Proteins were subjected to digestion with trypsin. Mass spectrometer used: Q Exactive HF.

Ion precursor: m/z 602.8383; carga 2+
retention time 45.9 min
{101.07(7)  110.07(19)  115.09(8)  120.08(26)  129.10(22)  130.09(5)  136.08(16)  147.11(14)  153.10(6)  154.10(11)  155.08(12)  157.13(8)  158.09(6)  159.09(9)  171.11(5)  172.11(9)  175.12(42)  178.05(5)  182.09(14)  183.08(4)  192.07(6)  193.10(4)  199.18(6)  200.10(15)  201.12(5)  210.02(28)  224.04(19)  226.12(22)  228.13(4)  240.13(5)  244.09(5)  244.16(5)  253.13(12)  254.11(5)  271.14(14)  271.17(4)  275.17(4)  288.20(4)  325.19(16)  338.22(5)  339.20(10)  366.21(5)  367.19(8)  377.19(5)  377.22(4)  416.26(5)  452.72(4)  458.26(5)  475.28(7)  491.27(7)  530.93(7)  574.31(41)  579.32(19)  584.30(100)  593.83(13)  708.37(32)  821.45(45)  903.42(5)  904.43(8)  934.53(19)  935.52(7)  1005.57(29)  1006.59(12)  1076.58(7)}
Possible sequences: {"QAAILEYLQR": "98%"}
Formula: C54H89N15O16; Precursor mass error: +0.7 ppm; Neutral mass: 1203.662 Da; Order not fixed by the main ion series: Q1-A2, L8-Q9
Ions assigned:
175.12	y1+
416.26	y3+
579.32	y4+
708.37	y5+
821.45	y6+
934.53	y7+
1005.57	y8+
200.10	b2+
271.14	b3+
158.09	y1-NH3+
182.09	b2-H2O+
183.08	b2-NH3+
253.13	b3-H2O+
254.11	b3-NH3+
366.21	b4-H2O+
367.19	b4-NH3+
101.07	a1+
172.11	a2+
593.83	precursor-H2O++
136.08	imm(Y)